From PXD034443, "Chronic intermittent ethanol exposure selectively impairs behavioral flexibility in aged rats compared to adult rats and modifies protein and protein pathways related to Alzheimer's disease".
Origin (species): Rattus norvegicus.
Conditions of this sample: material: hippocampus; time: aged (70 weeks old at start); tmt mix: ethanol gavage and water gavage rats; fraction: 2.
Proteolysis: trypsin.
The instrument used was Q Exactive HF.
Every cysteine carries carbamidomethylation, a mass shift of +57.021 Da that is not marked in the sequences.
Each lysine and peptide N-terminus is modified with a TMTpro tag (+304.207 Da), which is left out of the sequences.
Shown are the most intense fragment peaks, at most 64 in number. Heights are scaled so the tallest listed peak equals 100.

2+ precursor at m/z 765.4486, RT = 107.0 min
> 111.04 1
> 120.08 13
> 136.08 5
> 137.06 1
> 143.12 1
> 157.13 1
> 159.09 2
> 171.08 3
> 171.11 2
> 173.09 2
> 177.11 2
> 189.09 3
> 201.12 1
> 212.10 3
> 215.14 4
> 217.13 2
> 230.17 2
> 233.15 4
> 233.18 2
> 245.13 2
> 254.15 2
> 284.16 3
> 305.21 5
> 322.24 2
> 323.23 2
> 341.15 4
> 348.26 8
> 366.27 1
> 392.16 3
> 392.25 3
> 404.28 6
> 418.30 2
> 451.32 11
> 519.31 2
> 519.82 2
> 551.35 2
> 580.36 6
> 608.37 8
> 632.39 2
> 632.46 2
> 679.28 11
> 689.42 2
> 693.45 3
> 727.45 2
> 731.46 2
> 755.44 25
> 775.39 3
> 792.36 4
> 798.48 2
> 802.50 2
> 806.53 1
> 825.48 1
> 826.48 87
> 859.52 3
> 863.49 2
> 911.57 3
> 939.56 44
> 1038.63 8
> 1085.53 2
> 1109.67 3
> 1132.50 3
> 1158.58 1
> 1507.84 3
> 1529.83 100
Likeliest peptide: VFGFAIVATSTL 0.99
PTMs: only the fixed ones | Intensity explained: 50% | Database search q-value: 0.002 | From protein: Vesicular glutamate transporter 1 (Slc17a7, Q62634) | Residues: 146-157 | Protein's organism: Rattus norvegicus | Precursor neutral mass: 1528.883 Da | Specificity: one end was not made by the enzyme
Assignments: 120.08 is F immonium | 143.12 is internal VA-CO | 171.08 is internal TS-H2O | 171.11 is internal VA | 173.09 is internal AT | 189.09 is internal TS | 215.14 is y2-H2O | 233.15 is y2 | 305.21 is whole tag | 404.28 is b1 | 551.35 is b2 | 608.37 is b3 | 727.45 is a4 | 755.44 is b4 | 798.48 is a5 | 826.48 is b5 | 911.57 is a6 | 939.56 is b6 | 1038.63 is b7 | 1109.67 is b8